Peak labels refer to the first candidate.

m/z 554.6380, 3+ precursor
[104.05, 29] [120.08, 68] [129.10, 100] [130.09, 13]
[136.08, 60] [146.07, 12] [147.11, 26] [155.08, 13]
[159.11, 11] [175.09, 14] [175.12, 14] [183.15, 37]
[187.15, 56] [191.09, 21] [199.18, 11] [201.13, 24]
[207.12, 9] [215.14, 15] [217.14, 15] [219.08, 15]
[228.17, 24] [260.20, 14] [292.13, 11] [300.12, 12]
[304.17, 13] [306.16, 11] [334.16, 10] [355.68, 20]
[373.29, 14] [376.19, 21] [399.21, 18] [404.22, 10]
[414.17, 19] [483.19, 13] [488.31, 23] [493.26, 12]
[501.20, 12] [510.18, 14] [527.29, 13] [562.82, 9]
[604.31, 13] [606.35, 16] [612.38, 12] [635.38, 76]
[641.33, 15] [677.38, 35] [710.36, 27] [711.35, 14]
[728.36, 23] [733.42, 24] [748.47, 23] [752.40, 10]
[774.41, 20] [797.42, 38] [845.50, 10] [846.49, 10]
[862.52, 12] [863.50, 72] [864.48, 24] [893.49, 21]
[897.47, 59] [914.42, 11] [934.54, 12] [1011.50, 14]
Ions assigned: 147.11 = y1 +K; 260.20 = y2 +I; 373.29 = y3 +L; 187.15 = y3^2+; 488.31 = y4 +D; 635.38 = y5 +F; 748.47 = y6 +L; 863.50 = y7 +N[Deamidated]; 934.54 = y8 +A; 228.17 = b2 +KV; 527.29 = b5 +PSD; 641.33 = b6 +N; 728.36 = b7 +S; 129.10 = y1-H2O; 130.09 = y1-NH3; 710.36 = b7-H2O; 711.35 = b7-NH3; 355.68 = b7-H2O^2+; 300.12 = PSD internal; 376.19 = N[Deamidated]LF internal; 414.17 = PSDN internal; 501.20 = PSDNS internal; 120.08 = immonium F
Top candidate: KVPSDNSAN[Deamidated]LFDLIK, probability 0.98
Mods: deamidation on N9
Monoisotopic mass: 1660.8672 Da
Bond coverage: 11 of 14
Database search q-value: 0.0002

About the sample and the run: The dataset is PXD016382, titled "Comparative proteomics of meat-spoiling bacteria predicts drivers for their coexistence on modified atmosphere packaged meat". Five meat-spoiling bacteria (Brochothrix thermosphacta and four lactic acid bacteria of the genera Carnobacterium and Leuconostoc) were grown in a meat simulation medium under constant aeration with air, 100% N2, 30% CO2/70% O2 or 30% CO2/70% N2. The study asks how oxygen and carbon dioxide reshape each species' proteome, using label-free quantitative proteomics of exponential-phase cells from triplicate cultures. Sample details: material: bacterial cells; medium: meat simulation medium; time: exponential growth phase. Protein cleavage by trypsin. Fragmentation by HCD; spectra measured on Q Exactive HF-X.